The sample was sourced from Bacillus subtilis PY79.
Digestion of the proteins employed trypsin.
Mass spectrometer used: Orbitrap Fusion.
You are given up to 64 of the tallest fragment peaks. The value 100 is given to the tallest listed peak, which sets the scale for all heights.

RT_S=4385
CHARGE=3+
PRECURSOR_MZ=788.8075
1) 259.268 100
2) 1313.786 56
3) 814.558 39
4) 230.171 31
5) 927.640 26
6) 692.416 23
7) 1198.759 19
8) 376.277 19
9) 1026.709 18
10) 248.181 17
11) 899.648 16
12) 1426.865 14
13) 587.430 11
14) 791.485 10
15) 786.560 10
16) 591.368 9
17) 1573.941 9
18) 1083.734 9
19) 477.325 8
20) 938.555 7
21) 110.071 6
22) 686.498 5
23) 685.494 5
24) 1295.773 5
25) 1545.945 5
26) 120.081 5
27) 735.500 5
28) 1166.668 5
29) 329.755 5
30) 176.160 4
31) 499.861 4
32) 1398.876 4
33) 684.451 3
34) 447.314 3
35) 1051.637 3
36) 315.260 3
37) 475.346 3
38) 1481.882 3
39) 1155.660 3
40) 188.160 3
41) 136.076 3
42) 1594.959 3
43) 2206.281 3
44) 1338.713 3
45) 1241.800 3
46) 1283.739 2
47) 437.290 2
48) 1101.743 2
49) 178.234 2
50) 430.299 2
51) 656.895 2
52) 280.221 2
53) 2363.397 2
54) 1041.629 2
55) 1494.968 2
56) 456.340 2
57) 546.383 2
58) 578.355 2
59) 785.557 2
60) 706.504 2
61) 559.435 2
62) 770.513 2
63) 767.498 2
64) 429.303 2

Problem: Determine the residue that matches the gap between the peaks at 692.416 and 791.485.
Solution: The gap is 99.069, which matches valine (V), residue mass 99.068.

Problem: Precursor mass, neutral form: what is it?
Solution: 2363.401 Da, from (m/z − 1.00728) × 3.

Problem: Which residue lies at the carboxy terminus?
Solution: K, that is, lysine.

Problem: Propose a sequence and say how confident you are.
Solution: [TMT6plex]-K[TMT6plex]VQLVGDDLFVTNTK[TMT6plex] [near certain, 99%]

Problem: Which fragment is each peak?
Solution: [(376.277, "y_1"), (477.325, "y_2"), (591.368, "y_3"), (692.416, "y_4"), (791.485, "y_5"), (938.555, "y_6"), (1051.637, "y_7"), (1166.668, "y_8"), (1338.713, "y_10"), (587.430, "b_1"), (686.498, "b_2"), (814.558, "b_3"), (927.640, "b_4"), (1026.709, "b_5"), (1083.734, "b_6"), (1198.759, "b_7"), (1313.786, "b_8"), (1426.865, "b_9"), (1573.941, "b_10"), (1295.773, "b_8-H2O"), (559.435, "a_1"), (786.560, "a_3"), (899.648, "a_4"), (1398.876, "a_9"), (1545.945, "a_10"), (120.081, "F immonium"), (230.171, "cleaved tag")]

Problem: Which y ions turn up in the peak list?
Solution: y1, y2, y3, y4, y5, y6, y7, y8 and y10.

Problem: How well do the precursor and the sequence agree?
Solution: A theoretical m/z of 788.8084 puts the error at -1.1 ppm.